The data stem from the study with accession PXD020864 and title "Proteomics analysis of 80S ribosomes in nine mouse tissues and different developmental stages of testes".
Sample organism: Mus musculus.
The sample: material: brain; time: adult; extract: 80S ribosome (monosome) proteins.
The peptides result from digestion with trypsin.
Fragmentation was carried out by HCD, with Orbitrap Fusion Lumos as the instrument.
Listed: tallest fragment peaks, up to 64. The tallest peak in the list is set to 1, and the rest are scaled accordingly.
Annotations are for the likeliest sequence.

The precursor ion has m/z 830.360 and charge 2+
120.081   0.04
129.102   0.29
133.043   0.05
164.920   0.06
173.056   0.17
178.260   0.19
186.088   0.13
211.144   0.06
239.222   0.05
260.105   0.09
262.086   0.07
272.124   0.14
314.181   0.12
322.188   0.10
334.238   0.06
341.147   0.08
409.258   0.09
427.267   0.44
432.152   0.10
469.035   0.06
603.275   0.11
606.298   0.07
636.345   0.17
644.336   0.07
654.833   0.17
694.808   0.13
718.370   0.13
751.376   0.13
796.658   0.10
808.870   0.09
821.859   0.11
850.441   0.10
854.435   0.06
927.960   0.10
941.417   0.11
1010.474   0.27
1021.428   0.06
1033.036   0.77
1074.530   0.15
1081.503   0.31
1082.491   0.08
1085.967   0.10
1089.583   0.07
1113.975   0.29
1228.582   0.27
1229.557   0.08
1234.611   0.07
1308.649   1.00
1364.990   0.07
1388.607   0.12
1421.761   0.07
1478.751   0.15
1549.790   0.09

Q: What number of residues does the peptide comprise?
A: A total of 13 residues.

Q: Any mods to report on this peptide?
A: Yes, namely carbamylation on the N-terminus, carbamidomethylation on C3 and carbamidomethylation on C6.

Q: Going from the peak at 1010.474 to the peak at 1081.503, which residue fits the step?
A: The step is 71.029; alanine (A) has residue mass 71.037 and matches it.

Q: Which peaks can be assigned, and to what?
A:
y2 +FR	322.188
y5 +GKE	636.345
y6 +D	751.376
y7 +V	850.441
y8 +C[Carbamidomethyl]	1010.474
y9 +A	1081.503
y10 +F	1228.582
y11 +C[Carbamidomethyl]	1388.607
y11^2	694.808
b1 +[Carbamyl]-E	173.056
b2 +V	272.124
b3 +C[Carbamidomethyl]	432.152
prec-17^2	821.859
immonium F	120.081
immonium C(cam)	133.043

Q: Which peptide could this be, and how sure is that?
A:
1. [Carbamyl]-EVC[Carbamidomethyl]FAC[Carbamidomethyl]VDGKEFR | strong